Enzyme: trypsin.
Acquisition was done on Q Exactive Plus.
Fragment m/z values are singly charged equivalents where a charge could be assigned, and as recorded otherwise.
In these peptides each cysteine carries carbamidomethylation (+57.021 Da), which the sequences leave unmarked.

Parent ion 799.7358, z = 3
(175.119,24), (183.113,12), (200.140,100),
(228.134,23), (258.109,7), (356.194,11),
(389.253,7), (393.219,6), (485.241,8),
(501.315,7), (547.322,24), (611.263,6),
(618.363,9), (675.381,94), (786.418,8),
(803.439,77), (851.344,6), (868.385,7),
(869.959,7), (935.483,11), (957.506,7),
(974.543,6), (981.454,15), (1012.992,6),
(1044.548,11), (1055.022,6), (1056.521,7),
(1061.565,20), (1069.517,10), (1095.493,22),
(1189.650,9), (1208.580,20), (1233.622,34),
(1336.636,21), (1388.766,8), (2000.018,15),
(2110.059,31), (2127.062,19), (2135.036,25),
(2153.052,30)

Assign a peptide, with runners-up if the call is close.
NIQEMGGHVEIQSK[+43.0058]QGAGTTIR
Estimated probability: 0.90
Alternatives: -

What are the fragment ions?
175.119: y1
200.140: a2
228.134: b2
258.109: internal QE
356.194: b3
389.253: y3
393.219: y8-H2O++
485.241: b4
547.322: y5
618.363: y6
675.381: y7
786.418: y8-NH3
803.439: y8
957.506: y9-NH3
974.543: y9
1012.992: y19-NH3++
1044.548: y10-NH3
1061.565: y10
1095.493: b10
1208.580: b11
1336.636: b12
2153.052: y20-NH3

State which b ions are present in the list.
b2, b3, b4, b10, b11 and b12.

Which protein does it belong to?
Chemotaxis protein CheA (TUM16652_24310, A0ABD0BRE0), residues 494 to 515; it is shared, with other genes numbering 2.

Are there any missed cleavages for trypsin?
Count: 0.

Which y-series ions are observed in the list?
y1, y3, y5, y6, y7, y8, y9 and y10.